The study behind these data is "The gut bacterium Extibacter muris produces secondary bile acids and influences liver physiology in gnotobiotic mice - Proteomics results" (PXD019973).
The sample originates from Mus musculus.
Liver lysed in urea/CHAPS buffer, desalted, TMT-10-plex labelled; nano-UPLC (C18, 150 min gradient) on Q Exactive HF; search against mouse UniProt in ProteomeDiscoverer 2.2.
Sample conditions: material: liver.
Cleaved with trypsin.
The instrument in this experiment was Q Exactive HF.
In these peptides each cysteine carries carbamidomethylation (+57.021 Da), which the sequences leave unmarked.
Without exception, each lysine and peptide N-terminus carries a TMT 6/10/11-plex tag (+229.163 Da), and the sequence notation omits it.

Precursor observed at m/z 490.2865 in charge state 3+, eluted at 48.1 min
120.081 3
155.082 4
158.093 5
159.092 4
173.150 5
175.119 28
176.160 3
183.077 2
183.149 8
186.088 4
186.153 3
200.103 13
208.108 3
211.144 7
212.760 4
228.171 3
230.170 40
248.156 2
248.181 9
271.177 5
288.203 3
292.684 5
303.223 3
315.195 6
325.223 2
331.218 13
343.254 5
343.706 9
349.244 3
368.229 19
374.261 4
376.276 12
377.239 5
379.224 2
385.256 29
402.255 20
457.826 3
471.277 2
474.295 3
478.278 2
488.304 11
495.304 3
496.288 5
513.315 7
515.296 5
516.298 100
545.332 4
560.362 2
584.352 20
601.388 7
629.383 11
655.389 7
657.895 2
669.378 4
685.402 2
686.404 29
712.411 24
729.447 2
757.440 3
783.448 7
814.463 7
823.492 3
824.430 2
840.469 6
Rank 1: TANLGAGAAQPLR, probability 99%
Monoisotopic mass: 1467.8361 Da | Error: +1.1 ppm | Intensity explained: 78% | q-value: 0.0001 | Taxon: Mus musculus | Observed mass: 1467.838 Da
Annotated peaks:
120.081 3 n/a
155.082 4 n/a
158.093 5 y1-NH3
159.092 4 n/a
173.150 5 n/a
175.119 28 y1
176.160 3 n/a
183.077 2 n/a
183.149 8 int PL-CO
186.088 4 int AN
186.153 3 n/a
200.103 13 int AQ
208.108 3 n/a
211.144 7 int PL
212.760 4 n/a
228.171 3 n/a
230.170 40 intact tag
248.156 2 n/a
248.181 9 n/a
271.177 5 y2-NH3
288.203 3 y2
292.684 5 n/a
303.223 3 a1
315.195 6 n/a
325.223 2 n/a
331.218 13 b1
343.254 5 n/a
343.706 9 n/a
349.244 3 n/a
368.229 19 y3-NH3
374.261 4 a2
376.276 12 n/a
377.239 5 n/a
379.224 2 n/a
385.256 29 y3
402.255 20 b2
457.826 3 n/a
471.277 2 n/a
474.295 3 n/a
478.278 2 n/a
488.304 11 a3
495.304 3 y4-H2O
496.288 5 y4-NH3
513.315 7 y4
515.296 5 n/a
516.298 100 b3
545.332 4 n/a
560.362 2 n/a
584.352 20 y5
601.388 7 a4
629.383 11 b4
655.389 7 y6
657.895 2 n/a
669.378 4 b5-NH3
685.402 2 n/a
686.404 29 b5
712.411 24 y7
729.447 2 a6
757.440 3 b6
783.448 7 y8
814.463 7 b7
823.492 3 n/a
824.430 2 n/a
840.469 6 y9